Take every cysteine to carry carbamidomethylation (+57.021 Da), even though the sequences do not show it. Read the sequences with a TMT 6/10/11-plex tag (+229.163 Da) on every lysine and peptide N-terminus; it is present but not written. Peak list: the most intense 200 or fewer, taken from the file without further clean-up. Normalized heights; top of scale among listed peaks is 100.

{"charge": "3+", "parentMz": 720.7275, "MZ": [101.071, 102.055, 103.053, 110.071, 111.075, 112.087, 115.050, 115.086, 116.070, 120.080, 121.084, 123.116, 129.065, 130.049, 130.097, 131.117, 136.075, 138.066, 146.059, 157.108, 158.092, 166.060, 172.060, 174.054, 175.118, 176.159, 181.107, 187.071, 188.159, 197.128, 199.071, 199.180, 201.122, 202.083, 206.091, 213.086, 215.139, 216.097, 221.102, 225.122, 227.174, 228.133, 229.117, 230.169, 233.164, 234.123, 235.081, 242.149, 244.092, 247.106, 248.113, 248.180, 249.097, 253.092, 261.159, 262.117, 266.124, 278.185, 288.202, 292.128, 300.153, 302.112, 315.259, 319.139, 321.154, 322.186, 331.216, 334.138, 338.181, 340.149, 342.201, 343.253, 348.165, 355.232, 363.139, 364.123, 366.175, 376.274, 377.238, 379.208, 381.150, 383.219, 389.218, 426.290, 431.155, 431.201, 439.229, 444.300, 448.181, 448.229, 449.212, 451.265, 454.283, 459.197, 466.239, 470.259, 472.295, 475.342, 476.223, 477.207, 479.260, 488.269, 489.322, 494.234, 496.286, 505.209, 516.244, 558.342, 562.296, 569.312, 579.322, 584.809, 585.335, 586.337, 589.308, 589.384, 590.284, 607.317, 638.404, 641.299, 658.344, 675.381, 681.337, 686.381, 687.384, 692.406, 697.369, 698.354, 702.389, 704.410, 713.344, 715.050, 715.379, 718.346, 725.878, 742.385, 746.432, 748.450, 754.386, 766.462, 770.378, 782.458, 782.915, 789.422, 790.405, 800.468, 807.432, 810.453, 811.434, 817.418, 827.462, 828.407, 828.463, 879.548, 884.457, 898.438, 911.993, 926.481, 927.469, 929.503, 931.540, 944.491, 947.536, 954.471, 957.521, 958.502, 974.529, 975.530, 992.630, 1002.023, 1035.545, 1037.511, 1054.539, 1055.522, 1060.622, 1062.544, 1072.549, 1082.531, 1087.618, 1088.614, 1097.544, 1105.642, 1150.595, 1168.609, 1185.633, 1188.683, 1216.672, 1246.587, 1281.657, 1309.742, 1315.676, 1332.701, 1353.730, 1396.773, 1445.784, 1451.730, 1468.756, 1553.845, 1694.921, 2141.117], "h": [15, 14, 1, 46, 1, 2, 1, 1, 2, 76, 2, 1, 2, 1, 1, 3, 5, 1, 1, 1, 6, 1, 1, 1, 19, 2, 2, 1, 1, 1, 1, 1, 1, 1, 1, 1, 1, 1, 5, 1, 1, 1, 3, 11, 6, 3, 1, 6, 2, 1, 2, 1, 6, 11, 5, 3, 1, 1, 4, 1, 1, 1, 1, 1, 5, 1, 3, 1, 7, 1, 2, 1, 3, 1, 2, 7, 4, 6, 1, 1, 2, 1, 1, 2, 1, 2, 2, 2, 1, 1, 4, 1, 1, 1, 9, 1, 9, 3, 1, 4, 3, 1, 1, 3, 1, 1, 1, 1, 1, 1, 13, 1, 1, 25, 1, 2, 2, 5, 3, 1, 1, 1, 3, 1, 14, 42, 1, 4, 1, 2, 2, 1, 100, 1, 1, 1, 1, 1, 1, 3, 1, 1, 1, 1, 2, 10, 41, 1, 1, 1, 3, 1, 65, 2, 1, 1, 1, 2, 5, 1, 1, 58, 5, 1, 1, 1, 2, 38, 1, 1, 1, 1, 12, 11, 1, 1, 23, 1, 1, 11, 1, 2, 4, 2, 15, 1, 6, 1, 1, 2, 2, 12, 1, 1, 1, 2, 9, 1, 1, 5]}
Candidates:
1. ELNEIFLQHDLLQYR, 0.99
Modified residues: only the fixed ones
Monoisotopic mass: 2159.1578 Da
Mass error: +1.3 ppm
Explained intensity: 83%
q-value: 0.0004
What each peak is: 715.379 b4+, 120.080 Imm-F, 828.463 b5+, 944.491 y7+, 110.071 Imm-H, 692.406 y5+, 807.432 y6+, 975.530 b6+, 586.337 b3+, 1072.549 y8+, 175.118 y1+, 101.071 Imm-Q, 1185.633 y9+, 102.055 Imm-E, 687.384 a4+, 579.322 y4+, 1332.701 y10+, 1054.539 y8-H2O+, 253.092 int. HD, 1088.614 b7+, 1055.522 y8-NH3+, 230.169 cleaved tag, 800.468 a5+, 1468.756 b10+, 472.295 b2+, 466.239 y3+, 338.181 y2+, 233.164 int. IF-CO, 1216.672 b8+, 242.149 int. LQ, 158.092 y1-NH3+, 947.536 a6+, 927.469 y7-NH3+, 261.159 int. IF, 321.154 y2-NH3+, 136.075 Imm-Y, 449.212 y3-NH3+, 698.354 b4-NH3+, 366.175 int. HDL, 479.260 int. HDLL, 229.117 int. DL, 494.234 int. LQHD, 331.216 a1+, 121.084 Imm-F 13C, 244.092 int. NE, 381.150 int. QHD, 112.087 Imm-R-NH3, 1315.676 y10-NH3+, 790.405 y6-NH3+, 444.300 a2+, 1168.609 y9-NH3+, 1451.730 b10-NH3+, 926.481 y7-H2O+, 342.201 int. DLL, 266.124 int. QH, 558.342 a3+, 658.344 y10-NH3++, 715.050 parent-NH3+++, 1060.622 a7+, 201.122 int. DL-CO, 562.296 y4-NH3+, 379.208 int. LQH, 355.232 int. LLQ, 811.434 b5-NH3+, 228.133 int. LN, 810.453 b5-H2O+, 1445.784 y11+, 448.229 y3-H2O+, 470.259 int. LNEI, 958.502 b6-NH3+, 1353.730 b9+, 454.283 b2-H2O+, 199.180 int. LL-CO, 111.075 Imm-H 13C, 789.422 y6-H2O+, 389.218 int. FLQ, 675.381 y5-NH3+, 1188.683 a8+, 1694.921 b12+, 227.174 int. LL, 725.878 b10-H2O++, 569.312 b3-NH3+, 957.521 b6-H2O+, 292.128 int. QY, 782.915 b11-NH3++, 157.108 y1-H2O+, 697.369 b4-H2O+, 911.993 b13++, 584.809 y9-NH3++, 216.097 int. NE-CO

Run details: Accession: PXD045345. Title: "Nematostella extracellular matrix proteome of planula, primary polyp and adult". Organism of origin: Nematostella vectensis. The peptides result from digestion with trypsin. Acquisition instrument: Q Exactive.